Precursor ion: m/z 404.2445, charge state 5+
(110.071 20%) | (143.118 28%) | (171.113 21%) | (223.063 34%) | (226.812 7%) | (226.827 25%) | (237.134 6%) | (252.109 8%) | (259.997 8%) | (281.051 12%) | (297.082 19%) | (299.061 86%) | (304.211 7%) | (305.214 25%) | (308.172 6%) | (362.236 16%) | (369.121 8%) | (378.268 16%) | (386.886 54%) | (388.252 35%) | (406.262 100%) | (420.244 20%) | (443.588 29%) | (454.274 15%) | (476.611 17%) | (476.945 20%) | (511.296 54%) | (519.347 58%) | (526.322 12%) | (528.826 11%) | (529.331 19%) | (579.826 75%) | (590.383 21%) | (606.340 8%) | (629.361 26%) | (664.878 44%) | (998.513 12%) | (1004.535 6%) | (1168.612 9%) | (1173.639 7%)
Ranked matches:
1) [TMTpro]-TLAVAVHNHYK[TMTpro]R (high)
Calculated monoisotopic mass: 2016.1878 Da | Precursor error: -0.8 ppm | Intensity explained: 65% | Cleavages seen: 9 of 11 | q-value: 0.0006 | Order not shown by the fragments: H9-Y10, K11-R12
Peaks accounted for: 110.071 immonium H; 143.118 int(AV-CO); 171.113 int(AV); 237.134 int(VH); 252.109 int(HN); 304.211 y2^2+; 305.214 intact tag; 308.172 int(AVH); 378.268 a1; 386.886 y6^3+; 406.262 b1; 443.588 y8^3+; 454.274 y4^2+; 476.611 y9^3+; 476.945 y9^3+ 13C; 511.296 y5^2+; 519.347 b2; 579.826 y6^2+; 590.383 b3; 629.361 y7^2+; 664.878 y8^2+

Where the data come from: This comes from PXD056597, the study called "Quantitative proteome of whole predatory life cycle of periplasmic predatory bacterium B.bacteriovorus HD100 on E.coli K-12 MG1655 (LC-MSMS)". Species sampled: Bdellovibrio bacteriovorus HD100. Experimental condition: strain: HD100 and K-12 MG1655; material: cell pellet; genotype: wild type; medium: Ca/HEPES buffer. Proteolytic enzyme: trypsin. Instrument: Orbitrap Fusion Lumos.